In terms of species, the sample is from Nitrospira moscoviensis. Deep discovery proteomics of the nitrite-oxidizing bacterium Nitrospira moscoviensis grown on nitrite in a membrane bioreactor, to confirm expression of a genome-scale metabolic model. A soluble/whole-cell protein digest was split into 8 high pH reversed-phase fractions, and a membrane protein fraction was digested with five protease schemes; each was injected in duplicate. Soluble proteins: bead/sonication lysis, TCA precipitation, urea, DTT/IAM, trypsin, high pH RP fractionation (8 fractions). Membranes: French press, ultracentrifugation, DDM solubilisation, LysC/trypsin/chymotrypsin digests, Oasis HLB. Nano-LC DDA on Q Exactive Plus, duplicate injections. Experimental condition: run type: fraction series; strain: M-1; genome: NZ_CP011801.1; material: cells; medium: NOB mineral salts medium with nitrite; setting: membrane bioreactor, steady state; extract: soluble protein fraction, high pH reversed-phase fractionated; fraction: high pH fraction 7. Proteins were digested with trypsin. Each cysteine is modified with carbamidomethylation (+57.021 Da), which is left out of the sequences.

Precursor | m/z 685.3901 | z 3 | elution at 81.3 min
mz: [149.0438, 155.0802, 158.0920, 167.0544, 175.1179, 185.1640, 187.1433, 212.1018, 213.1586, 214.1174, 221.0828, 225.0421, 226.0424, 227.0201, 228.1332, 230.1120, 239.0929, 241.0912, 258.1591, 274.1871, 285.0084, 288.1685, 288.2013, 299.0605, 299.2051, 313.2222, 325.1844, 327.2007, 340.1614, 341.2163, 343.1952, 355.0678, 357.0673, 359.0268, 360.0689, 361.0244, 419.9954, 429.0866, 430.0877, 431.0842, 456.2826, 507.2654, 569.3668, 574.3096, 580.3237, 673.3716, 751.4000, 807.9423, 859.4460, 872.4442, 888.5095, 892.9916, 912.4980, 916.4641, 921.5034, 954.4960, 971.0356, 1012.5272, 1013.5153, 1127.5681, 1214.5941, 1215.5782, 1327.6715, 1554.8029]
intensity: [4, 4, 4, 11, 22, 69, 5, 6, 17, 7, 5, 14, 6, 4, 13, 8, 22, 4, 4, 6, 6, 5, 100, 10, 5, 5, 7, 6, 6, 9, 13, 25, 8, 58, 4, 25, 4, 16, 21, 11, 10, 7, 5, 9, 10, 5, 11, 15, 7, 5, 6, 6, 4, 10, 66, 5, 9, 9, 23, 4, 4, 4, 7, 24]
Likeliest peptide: LVGGLIVQDRDLGTLTDLR [0.99]
Formula: C89H156N26O29
Calculated monoisotopic mass: 2053.1532 Da
Error: -2.3 ppm
Intensity explained: 45%
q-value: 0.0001
Source protein: Bifunctional purine biosynthesis protein PurH (purH, A0A0K2GBZ2)
Protein's organism: Nitrospira moscoviensis
Observed mass: 2053.148 Da
Residues whose order the peaks leave open: V7-D9, R10-D11, L12-D17
Fragment annotation:
mz,ion
158.09,y1-NH3
175.12,y1
185.16,a2
213.16,b2
214.12,internal VGG
228.13,internal VQ
288.20,y2
299.21,a4
327.20,b4
341.22,internal IVQ
580.32,y10++
751.40,y13++
807.94,y14++
888.51,y8
892.99,y16++
912.50,y17-H2O++
921.50,y17++
971.04,y18++